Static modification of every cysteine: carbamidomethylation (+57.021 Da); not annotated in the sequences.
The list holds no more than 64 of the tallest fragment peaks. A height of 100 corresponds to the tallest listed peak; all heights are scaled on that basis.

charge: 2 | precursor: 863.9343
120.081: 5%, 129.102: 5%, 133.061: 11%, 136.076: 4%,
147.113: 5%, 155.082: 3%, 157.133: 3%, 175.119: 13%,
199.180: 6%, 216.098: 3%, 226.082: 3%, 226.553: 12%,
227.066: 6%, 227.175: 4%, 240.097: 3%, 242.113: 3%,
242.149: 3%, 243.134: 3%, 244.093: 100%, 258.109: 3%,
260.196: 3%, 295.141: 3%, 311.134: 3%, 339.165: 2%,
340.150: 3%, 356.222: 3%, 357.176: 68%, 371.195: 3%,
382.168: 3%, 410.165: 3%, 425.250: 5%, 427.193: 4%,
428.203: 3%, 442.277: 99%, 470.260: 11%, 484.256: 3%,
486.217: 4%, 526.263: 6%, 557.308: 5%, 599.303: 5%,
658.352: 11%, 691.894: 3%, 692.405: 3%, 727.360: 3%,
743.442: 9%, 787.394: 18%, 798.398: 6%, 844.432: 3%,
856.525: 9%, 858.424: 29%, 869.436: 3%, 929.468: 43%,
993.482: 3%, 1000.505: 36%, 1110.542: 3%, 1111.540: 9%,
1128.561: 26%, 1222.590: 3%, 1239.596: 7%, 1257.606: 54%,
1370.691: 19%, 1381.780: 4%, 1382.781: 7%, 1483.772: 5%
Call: DQLIEQAAAETDPAVR
Posterior probability: 99%
PTMs: none | Formula: C72H119N21O28 | Calculated mass: 1725.8533 Da | Share of listed intensity explained: 82% | Backbone bonds with an ion: 12 of 15 | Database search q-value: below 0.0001 | From protein: ABC-type dipeptide transport system, periplasmic component (Ferpe_0761, H9UBI5) | Organism: Fervidobacterium pennivorans | Termini: one end was not made by the enzyme | Residues the ladder does not order: D1-Q2, P13-V15
Explained peaks:
mz,ion
244.093,b2+
442.277,y4+
357.176,b3+
1257.606,y12+
929.468,y9+
1000.505,y10+
858.424,y8+
1128.561,y11+
1370.691,y13+
787.394,y7+
175.119,y1+
658.352,y6+
470.260,b4+
1111.540,y11-NH3+
1239.596,y12-H2O+
227.066,b2-NH3+
199.180,internal LI-CO
798.398,b7+
425.250,y4-NH3+
599.303,b5+
557.308,y5+
1483.772,y14+
227.175,internal LI
371.195,internal IEQ
340.150,b3-NH3+
226.082,b2-H2O+
242.149,internal QL
243.134,internal IE
727.360,b6+
216.098,a2+
258.109,internal EQ
240.097,internal EQ-H2O
869.436,b8+
339.165,b3-H2O+

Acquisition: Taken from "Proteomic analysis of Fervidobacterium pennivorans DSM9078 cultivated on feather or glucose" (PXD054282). The sample is from Fervidobacterium pennivorans DSM 9078. Experimental condition: strain: DSM 9078; genome: CP003260. The proteins underwent trypsin digestion. Instrument = Orbitrap Exploris 480.